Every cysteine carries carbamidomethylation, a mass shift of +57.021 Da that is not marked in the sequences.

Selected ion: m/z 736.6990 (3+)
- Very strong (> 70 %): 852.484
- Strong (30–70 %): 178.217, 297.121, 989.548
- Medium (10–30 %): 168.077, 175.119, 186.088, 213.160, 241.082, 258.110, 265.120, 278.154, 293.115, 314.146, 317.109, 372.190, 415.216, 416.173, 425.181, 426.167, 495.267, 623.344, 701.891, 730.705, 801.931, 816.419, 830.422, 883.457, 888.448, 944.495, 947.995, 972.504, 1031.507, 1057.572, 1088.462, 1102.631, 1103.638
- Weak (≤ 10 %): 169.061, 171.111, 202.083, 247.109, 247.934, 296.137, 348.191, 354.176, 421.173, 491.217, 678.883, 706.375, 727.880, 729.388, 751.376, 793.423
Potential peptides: {"QGQEYEAGGSVIHPLNLHMK": "very high"}
Mods: none
Elemental formula: C96H150N28O30S
Precursor mass error: -1.9 ppm
Cleavages seen: 11 of 19
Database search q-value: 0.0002
Protein match: Prenylcysteine oxidase 1 (PCYOX1, Q9UHG3)
Location: 81-100
Protein's organism: Homo sapiens
Neutral mass: 2207.075 Da
Cleavage: one end was not made by the enzyme
Stretches of unproven order: Q1-G2, E6-A7, G8-V11, P14-L17
Annotation:
m/z 168.077: b2-H2O+
m/z 169.061: b2-NH3+
m/z 186.088: b2+
m/z 202.083: int. GGS
m/z 213.160: int. VI
m/z 258.110: int. QE
m/z 265.120: int. EY-CO
m/z 278.154: y2+
m/z 293.115: int. EY
m/z 296.137: b3-H2O+
m/z 297.121: b3-NH3+
m/z 314.146: b3+
m/z 415.216: y3+
m/z 421.173: int. QEY
m/z 425.181: b4-H2O+
m/z 426.167: b4-NH3+
m/z 495.267: y8++
m/z 701.891: y13++
m/z 706.375: int. PLNLHM
m/z 730.705: parent-H2O+++
m/z 793.423: y15-NH3++
m/z 801.931: y15++
m/z 852.484: y7+
m/z 883.457: y16++
m/z 888.448: b17-H2O++
m/z 947.995: y17++
m/z 972.504: y8-NH3+
m/z 989.548: y8+
m/z 1031.507: b19++
m/z 1088.462: b11-H2O+
m/z 1102.631: y9+
m/z 1103.638: y9+ isotope

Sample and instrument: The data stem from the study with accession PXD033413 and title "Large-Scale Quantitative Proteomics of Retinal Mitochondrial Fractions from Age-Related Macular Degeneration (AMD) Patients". The sample was prepared from Homo sapiens. Sample details: material: retinal pigment epithelium, organelle-enriched fraction; clinical group: early AMD (Minnesota Grading System stage 2). Proteins were proteolysed with trypsin. Instrument | Orbitrap Fusion Lumos.